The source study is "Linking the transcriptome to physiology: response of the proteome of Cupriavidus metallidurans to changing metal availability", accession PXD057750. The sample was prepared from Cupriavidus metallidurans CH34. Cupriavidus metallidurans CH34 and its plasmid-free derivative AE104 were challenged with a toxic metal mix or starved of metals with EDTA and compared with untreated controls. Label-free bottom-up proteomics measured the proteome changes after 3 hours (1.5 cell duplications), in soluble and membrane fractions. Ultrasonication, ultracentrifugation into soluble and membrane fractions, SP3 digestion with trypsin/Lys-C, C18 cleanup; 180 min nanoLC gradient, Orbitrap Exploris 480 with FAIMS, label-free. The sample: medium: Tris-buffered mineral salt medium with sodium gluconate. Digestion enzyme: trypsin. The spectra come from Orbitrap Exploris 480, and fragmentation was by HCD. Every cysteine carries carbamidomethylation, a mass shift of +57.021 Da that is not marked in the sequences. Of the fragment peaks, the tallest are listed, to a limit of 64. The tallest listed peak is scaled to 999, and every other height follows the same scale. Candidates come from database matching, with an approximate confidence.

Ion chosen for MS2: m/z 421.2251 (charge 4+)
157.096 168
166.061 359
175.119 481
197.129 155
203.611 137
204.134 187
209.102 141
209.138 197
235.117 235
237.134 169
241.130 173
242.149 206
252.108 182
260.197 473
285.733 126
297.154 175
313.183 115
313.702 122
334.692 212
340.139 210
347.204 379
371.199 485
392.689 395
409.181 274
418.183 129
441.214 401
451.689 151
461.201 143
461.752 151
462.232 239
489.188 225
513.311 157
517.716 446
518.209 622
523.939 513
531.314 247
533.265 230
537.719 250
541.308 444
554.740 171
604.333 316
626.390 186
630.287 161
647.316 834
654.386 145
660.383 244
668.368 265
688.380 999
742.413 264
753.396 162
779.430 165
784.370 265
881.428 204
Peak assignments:
m/z 175.12: y1 +R
m/z 347.20: y3 +AT
m/z 462.23: y4 +D
m/z 533.27: y5 +A
m/z 647.32: y6 +N
m/z 784.37: y7 +H
m/z 392.69: y7++
m/z 881.43: y8 +P
m/z 441.21: y8++
m/z 654.39: b6
m/z 630.29: y6-NH3
m/z 197.13: b2-H2O
Best hit: LTRPSVFPHNADATR, 99%
Chemical formula: C73H116N24O22; Theoretical neutral mass: 1680.8696 Da; Matched intensity: 27%; Organism: Cupriavidus metallidurans; Measured neutral mass: 1680.871 Da